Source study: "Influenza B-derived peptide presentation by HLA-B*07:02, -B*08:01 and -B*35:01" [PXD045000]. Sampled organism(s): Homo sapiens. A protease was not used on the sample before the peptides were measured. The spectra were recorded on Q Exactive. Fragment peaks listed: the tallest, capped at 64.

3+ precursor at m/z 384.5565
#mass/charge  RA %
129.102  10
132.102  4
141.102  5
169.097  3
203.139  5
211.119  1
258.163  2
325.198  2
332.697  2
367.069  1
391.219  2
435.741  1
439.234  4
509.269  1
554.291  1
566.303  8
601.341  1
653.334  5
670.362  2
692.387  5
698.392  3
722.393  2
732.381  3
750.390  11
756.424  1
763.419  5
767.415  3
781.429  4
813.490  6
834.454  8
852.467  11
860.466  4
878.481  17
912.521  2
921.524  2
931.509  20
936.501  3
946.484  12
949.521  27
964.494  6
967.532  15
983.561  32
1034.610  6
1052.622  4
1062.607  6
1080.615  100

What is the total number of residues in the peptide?
Length: 12 residues.

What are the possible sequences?
APARPSGPSKAL
ID confidence: almost certain

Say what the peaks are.
1080.615: y11, 983.561: y10, 949.521: b10, 931.509: b10-18, 566.303: internal PARPSG, 1062.607: y11-18, 141.102: a2, 203.139: y2, 132.102: y1, 169.097: b2, 921.524: a10, 912.521: y9, 325.198: internal PAR, 258.163: y5^2, 756.424: y8, 554.291: internal PSGPSK

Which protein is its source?
Coatomer subunit delta (ARCN1, P48444), residues 215 to 226.

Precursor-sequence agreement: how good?
Since the calculated m/z is 384.5559, the error works out to +1.6 ppm.

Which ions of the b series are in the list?
b2 and b10.